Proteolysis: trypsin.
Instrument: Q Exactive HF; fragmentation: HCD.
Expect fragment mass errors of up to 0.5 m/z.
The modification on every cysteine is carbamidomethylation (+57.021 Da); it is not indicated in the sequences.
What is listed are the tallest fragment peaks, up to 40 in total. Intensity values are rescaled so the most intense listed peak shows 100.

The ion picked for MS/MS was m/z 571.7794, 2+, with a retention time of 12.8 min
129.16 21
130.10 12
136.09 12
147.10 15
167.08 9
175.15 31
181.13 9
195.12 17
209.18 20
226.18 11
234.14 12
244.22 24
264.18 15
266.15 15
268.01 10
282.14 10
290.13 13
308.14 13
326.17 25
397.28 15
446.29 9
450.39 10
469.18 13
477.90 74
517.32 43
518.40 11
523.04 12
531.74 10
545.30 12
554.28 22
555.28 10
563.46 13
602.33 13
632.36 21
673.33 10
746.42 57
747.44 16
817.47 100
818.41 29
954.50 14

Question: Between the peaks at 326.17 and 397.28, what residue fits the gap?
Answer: Delta = 71.11; match: alanine (A) (residue mass 71.04).

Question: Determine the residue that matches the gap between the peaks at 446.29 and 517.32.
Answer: The separation is 71.03, consistent with alanine (A) at residue mass 71.04.

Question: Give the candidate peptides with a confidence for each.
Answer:
  STHANDASALR | almost certain

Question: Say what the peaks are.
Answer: y1 (175.15); b3-H2O (308.14); b3 (326.17); b4 (397.28); y4 (446.29); y9++ (477.90); y5 (517.32); y5 isotope (518.40); y6 (632.36); y7 (746.42); y7 isotope (747.44); y8 (817.47); y8 isotope (818.41); y9 (954.50)

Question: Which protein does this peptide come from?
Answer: Exportin-2 (CSE1L, P55060), residues 196 to 206.

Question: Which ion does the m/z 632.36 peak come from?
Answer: The peak at m/z 632.36 comes from y6, that is, the last 6 residues (DASALR), charge 1+.

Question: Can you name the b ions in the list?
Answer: b3 and b4.